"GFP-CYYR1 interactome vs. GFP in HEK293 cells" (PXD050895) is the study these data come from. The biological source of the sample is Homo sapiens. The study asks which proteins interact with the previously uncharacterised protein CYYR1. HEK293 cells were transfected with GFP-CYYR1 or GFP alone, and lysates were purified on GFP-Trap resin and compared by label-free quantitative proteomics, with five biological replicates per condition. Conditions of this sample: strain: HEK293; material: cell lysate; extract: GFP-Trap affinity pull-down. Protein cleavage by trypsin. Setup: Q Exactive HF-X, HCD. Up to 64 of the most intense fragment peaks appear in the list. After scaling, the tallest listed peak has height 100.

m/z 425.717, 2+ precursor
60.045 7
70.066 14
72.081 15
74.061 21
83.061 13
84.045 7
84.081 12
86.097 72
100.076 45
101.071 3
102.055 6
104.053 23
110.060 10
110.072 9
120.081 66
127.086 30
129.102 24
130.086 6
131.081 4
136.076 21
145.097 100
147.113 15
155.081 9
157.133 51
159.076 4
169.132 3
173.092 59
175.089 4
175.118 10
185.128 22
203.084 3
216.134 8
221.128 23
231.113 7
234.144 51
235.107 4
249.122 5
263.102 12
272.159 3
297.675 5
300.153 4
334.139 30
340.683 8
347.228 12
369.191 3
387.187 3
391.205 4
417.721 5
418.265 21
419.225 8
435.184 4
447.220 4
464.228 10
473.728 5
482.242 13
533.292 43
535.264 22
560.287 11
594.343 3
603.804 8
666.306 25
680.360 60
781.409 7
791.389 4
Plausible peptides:
- ALMASMAR | confident, 99%
Elemental formula: C34H63N11O10S2; Theoretical neutral mass: 849.4201 Da; Matched intensity: 22%; Bond coverage: 4 of 7; Precursor neutral mass: 849.419 Da; Order not shown by the fragments: A1-L2, S5-A7
Fragment ions:
175.118 y1
464.228 y4
535.264 y5
666.306 y6
185.128 b2
369.191 b4-18
157.133 a2
60.045 imm(S)
86.097 imm(L/I)
104.053 imm(M)